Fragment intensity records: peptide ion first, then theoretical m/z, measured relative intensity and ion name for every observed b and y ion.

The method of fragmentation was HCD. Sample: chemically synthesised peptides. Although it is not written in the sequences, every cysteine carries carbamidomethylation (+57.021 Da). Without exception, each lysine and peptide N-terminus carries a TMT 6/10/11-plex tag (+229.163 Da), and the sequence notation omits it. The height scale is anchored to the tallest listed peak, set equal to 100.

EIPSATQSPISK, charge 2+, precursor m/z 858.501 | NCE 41
359.213  100 (b1), 376.276  17 (y1),
463.308  23 (y2), 472.297  40 (b2),
569.350  3 (b3), 576.392  2 (y3),
656.382  6 (b4), 673.445  37 (y4),
727.419  6 (b5), 760.477  18 (y5),
828.466  4 (b6), 888.535  4 (y6),
956.525  5 (b7), 989.583  5 (y7),
1043.557  5 (b8), 1060.620  3 (y8),
1147.652  3 (y9), 1244.705  14 (y10)

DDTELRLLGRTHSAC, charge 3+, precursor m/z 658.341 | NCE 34
179.048  51 (y1), 250.086  9 (y2),
337.118  4 (y3), 345.197  25 (b1),
460.224  59 (b2), 474.177  9 (y4),
480.253  26 (b6 2+), 507.761  2 (y9 2+),
536.795  4 (b7 2+), 561.272  19 (b3),
575.224  4 (y5), 585.812  4 (y10 2+),
593.337  12 (b8 2+), 621.848  4 (b9 2+),
642.354  100 (y11 2+), 690.314  72 (b4),
699.899  3 (b10 2+), 706.875  3 (y12 2+),
757.399  35 (y13 2+), 788.347  11 (y7),
803.398  8 (b5), 814.912  13 (y14 2+),
901.431  16 (y8), 1014.515  13 (y9)

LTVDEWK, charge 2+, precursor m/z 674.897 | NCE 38
343.254  100 (b1), 376.276  75 (y1),
444.302  49 (b2), 543.370  17 (b3),
562.355  47 (y2), 658.397  72 (b4),
691.398  50 (y3), 787.440  31 (b5),
806.425  24 (y4), 905.493  13 (y5),
973.519  8 (b6), 1006.541  28 (y6)

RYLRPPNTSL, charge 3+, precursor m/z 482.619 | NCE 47
132.102  100 (y1), 193.639  47 (b1 2+),
219.134  53 (y2), 275.171  16 (b2 2+),
331.713  58 (b3 2+), 386.271  37 (b1),
409.764  16 (b4 2+), 458.290  5 (b5 2+),
506.816  32 (b6 2+), 549.335  16 (b2),
563.838  32 (b7 2+), 614.362  11 (b8 2+),
628.330  16 (y6), 662.419  42 (b3)

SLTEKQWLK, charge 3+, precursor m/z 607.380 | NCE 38
317.202  40 (b1), 376.276  100 (y1),
430.286  26 (b2), 489.360  62 (y2),
509.321  39 (b5 2+), 531.334  22 (b3),
573.350  66 (b6 2+), 580.881  48 (y5 2+),
645.403  18 (y6 2+), 660.377  29 (b4),
666.390  45 (b7 2+), 675.439  56 (y3),
695.927  28 (y7 2+), 722.932  41 (b8 2+),
752.469  33 (y8 2+), 803.498  30 (y4),
1145.693  5 (b6)

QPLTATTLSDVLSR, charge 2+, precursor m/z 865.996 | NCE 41
175.119  37 (y1), 262.151  10 (y2),
358.229  100 (b1), 375.235  9 (y3),
455.282  10 (b2), 474.303  81 (y4),
568.366  13 (b3), 589.330  6 (y5),
669.413  12 (b4), 676.362  6 (y6),
740.450  9 (b5), 789.446  6 (y7),
841.498  6 (b6), 890.494  6 (y8),
942.546  5 (b7), 991.542  6 (y9),
1062.579  9 (y10), 1163.627  9 (y11),
1257.689  5 (b10), 1276.711  4 (y12),
1356.757  5 (b11), 1373.763  27 (y13)

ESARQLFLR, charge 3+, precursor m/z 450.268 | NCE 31
175.119  87 (y1), 288.203  16 (y2),
337.195  43 (b4 2+), 359.213  16 (b1),
401.224  23 (b5 2+), 435.271  58 (y3),
446.245  38 (b2), 457.766  46 (b6 2+),
495.796  21 (y8 2+), 531.301  100 (b7 2+),
548.355  48 (y4), 587.843  53 (b8 2+),
673.383  11 (b4), 676.414  43 (y5),
1061.594  6 (b7)

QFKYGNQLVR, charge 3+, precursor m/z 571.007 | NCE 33
120.081  9 (immonium F), 175.119  100 (y1),
274.187  4 (y2), 358.229  24 (b1),
387.271  3 (y3), 431.781  34 (b3 2+),
505.297  6 (b2), 513.313  28 (b4 2+),
515.330  6 (y4), 541.824  17 (b5 2+),
598.845  32 (b6 2+), 603.861  14 (y8 2+),
629.373  5 (y5), 662.874  96 (b7 2+),
677.396  45 (y9 2+), 686.394  13 (y6),
719.416  69 (b8 2+), 768.951  47 (b9 2+),
849.458  9 (y7)

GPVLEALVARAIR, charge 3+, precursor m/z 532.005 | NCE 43
175.119  81 (y1), 258.174  4 (y4 2+),
287.192  38 (b1), 288.203  8 (y2),
293.693  4 (y5 2+), 343.227  6 (y6 2+),
359.240  19 (y3), 384.244  8 (b2),
399.769  4 (y7 2+), 435.288  55 (y8 2+),
483.313  100 (b3), 499.809  6 (y9 2+),
515.341  2 (y4), 556.351  9 (y10 2+),
586.378  8 (y5), 596.397  68 (b4),
605.885  4 (y11 2+), 618.387  23 (b10 2+),
653.906  11 (b11 2+), 654.411  28 (y12 2+),
685.447  8 (y6), 710.448  11 (b12 2+),
725.440  58 (b5), 796.477  42 (b6),
798.531  6 (y7), 869.568  8 (y8),
909.561  9 (b7), 998.611  6 (y9),
1111.695  6 (y10)